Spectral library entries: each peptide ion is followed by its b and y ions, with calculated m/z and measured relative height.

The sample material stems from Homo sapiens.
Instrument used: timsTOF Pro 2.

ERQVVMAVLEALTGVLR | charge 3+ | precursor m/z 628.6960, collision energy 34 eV
(286.151,42) <b2>
(288.203,38) <y2>
(387.271,63) <y3>
(407.716,11) <b7^2>
(444.293,83) <y4>
(457.250,10) <b8^2>
(513.278,10) <b4>
(513.792,51) <b9^2>
(545.341,88) <y5>
(578.313,80) <b10^2>
(612.346,41) <b5>
(613.832,56) <b11^2>
(658.425,10) <y6>
(729.462,47) <y7>
(743.387,44) <b6>
(814.424,100) <b7>
(858.504,69) <y8>
(913.492,66) <b8>
(971.588,50) <y9>
(1026.576,65) <b9>
(1155.619,39) <b10>
(1226.656,9) <b11>

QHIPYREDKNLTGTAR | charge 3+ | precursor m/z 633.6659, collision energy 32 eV
(266.125,73) <b2>
(379.209,70) <b3>
(505.273,88) <y5>
(618.357,62) <y6>
(732.400,40) <y7>
(760.894,100) <y13^2>
(817.436,47) <y14^2>
(860.495,82) <y8>

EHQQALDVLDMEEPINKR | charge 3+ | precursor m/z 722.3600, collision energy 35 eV
(267.109,14) <b2>
(303.214,42) <y2>
(314.200,74) <y5^2>
(417.257,39) <y3>
(508.763,100) <y8^2>
(530.341,10) <y4>
(575.280,22) <b10^2>
(627.394,63) <y5>
(729.867,10) <y12^2>
(822.374,10) <b7>
(885.956,11) <y15^2>
(921.442,30) <b8>
(1016.519,43) <y8>
(1018.515,11) <y17^2>
(1131.546,10) <y9>